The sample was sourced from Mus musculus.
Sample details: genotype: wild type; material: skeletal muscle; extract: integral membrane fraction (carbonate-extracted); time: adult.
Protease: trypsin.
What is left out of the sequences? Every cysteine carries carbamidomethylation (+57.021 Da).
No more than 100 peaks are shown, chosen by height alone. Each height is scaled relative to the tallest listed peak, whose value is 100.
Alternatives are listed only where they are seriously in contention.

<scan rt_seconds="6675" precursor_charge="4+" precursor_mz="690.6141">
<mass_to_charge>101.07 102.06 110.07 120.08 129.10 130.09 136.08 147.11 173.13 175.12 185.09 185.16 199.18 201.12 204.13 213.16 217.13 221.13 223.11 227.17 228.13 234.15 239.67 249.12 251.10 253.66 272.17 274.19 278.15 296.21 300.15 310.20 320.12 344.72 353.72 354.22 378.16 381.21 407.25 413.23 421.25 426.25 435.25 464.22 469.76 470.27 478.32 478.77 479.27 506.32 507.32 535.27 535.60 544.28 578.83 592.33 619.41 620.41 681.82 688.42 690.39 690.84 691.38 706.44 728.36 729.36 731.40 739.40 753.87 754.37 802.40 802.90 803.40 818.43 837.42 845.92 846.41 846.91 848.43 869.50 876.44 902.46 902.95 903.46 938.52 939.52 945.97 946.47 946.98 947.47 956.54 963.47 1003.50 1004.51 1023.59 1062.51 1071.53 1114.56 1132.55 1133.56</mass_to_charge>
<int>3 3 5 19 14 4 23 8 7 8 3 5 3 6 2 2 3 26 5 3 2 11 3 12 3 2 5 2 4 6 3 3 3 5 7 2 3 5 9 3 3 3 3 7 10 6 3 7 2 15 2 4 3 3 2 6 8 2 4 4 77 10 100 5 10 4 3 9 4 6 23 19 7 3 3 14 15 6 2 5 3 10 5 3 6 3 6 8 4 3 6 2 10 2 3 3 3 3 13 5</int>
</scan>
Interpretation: IRHVISYSLSPFEQRAFPSYFSK [99%]
Chemical formula: C130H191N33O34
Calculated monoisotopic mass: 2758.4231 Da
Intensity explained: 53%
From protein: Cytochrome b-c1 complex subunit 8 (Uqcrq, Q9CQ69)
Measured neutral mass: 2758.427 Da
Order not fixed by the main ion series: I1-H3, F12-R15, A16-F17, P18-S19
Ion assignments: {"101.07": "immonium Q", "102.06": "immonium E", "110.07": "immonium H", "120.08": "immonium F", "129.10": "y1-18", "130.09": "y1-17", "136.08": "immonium Y", "147.11": "y1", "173.13": "internal IS-28", "185.09": "internal SP", "185.16": "internal VI-28", "201.12": "internal IS", "204.13": "b3^2", "213.16": "internal VI", "223.11": "internal SY-28", "234.15": "y2", "251.10": "internal SY", "253.66": "b4^2", "310.20": "b5^2", "344.72": "b6-18^2", "353.72": "b6^2", "354.22": "b6^2 M+1", "381.21": "y3", "407.25": "b3", "426.25": "b7-18^2", "435.25": "b7^2", "469.76": "b8-18^2", "470.27": "b8-18^2 M+1", "478.32": "a4", "478.77": "b8^2", "479.27": "b8^2 M+1", "506.32": "b4", "507.32": "b4 M+1", "535.27": "y13^3", "535.60": "y13^3 M+1", "544.28": "y4", "578.83": "b10^2", "619.41": "b5", "620.41": "b5 M+1", "688.42": "b6-18", "706.44": "b6", "728.36": "y6", "729.36": "y6 M+1", "739.40": "b19^3", "753.87": "y12^2", "802.40": "y13^2", "802.90": "y13^2 M+1", "803.40": "y13^2 M+2", "845.92": "y14^2", "846.41": "y14^2 M+1", "846.91": "y14^2 M+2", "869.50": "b7", "902.46": "y15^2", "902.95": "y15^2 M+1", "903.46": "y15^2 M+2", "938.52": "b8-18", "939.52": "b8-18 M+1", "945.97": "y16^2", "946.47": "y8", "956.54": "b8", "1062.51": "y18-17^2"}